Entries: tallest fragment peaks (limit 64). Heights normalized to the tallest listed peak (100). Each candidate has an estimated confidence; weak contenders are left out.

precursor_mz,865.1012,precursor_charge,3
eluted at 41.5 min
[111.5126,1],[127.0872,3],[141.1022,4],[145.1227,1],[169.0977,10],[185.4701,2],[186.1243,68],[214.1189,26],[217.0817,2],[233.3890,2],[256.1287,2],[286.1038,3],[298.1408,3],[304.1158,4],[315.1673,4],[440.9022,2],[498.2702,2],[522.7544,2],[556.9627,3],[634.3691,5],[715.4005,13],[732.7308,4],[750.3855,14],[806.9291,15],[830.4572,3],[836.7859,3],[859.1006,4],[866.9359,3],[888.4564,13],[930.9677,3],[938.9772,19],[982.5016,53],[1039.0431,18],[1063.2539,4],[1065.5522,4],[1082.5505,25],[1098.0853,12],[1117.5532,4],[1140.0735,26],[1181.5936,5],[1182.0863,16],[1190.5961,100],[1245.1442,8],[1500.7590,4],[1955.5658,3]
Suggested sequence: NVTDSLSTYINANYIRGYSGKEK
Estimated confidence: strong
Formula: C113H177N31O39
Mass error: -0.1 ppm
Matched intensity: 79%
Bond coverage: 9 of 22
Source protein: Receptor-type tyrosine-protein phosphatase R (PTPRR, Q15256)
Observed mass: 2592.282 Da
Residues whose order the peaks leave open: N1-V2, N11-K23
Explained peaks: 186.1243 [a2], 214.1189 [b2], 217.0817 [internal-TD], 286.1038 [internal-TDS-H2O], 298.1408 [b3-NH3], 304.1158 [internal-TDS], 315.1673 [b3], 750.3855 [y13^2+], 806.9291 [y14^2+], 859.1006 [precursor-H2O^3+], 888.4564 [y15^2+], 938.9772 [y16^2+], 982.5016 [y17^2+], 1039.0431 [y18^2+], 1082.5505 [y19^2+], 1140.0735 [y20^2+], 1181.5936 [y21-H2O^2+], 1182.0863 [y21-NH3^2+], 1190.5961 [y21^2+]

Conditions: Material from Homo sapiens was analysed. Proteins were digested with trypsin. The fragmentation method was HCD.